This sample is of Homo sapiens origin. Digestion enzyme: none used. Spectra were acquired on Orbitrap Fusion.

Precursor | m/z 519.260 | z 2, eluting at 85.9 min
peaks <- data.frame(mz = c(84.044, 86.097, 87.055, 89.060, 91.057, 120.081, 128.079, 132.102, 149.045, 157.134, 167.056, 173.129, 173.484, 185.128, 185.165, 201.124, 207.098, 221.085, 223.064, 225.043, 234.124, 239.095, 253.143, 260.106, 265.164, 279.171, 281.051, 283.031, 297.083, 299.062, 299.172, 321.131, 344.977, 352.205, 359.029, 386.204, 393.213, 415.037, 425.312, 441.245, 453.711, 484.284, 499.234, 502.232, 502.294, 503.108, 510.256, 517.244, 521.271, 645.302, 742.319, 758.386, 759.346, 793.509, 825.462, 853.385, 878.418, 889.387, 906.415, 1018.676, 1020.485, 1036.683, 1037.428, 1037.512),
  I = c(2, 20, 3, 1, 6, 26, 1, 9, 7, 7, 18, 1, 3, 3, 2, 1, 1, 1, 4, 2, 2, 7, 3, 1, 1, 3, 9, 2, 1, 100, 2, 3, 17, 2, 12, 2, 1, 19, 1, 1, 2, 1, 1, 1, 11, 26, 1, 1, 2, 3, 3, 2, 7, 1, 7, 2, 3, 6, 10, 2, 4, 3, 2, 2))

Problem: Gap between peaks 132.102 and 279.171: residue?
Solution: The difference is 147.069, which corresponds to phenylalanine (F), residue mass 147.068.

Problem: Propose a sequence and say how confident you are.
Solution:
1. ALNSMQNFL, probability 99%

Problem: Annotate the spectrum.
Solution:
m/z 84.044: Q-NH3 immonium
m/z 86.097: L/I immonium
m/z 87.055: N immonium
m/z 120.081: F immonium
m/z 132.102: y1
m/z 157.134: a2
m/z 185.128: b2
m/z 279.171: y2
m/z 299.172: b3
m/z 386.204: b4
m/z 393.213: y3
m/z 499.234: b5-H2O
m/z 510.256: parent-H2O++
m/z 517.244: b5
m/z 521.271: y4
m/z 645.302: b6
m/z 742.319: b7-NH3
m/z 759.346: b7
m/z 853.385: y7
m/z 878.418: a8
m/z 889.387: b8-NH3
m/z 906.415: b8
m/z 1037.512: parent

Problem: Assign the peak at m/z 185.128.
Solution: m/z 185.128 is due to b2, that is, the first 2 residues (AL), charge 1+.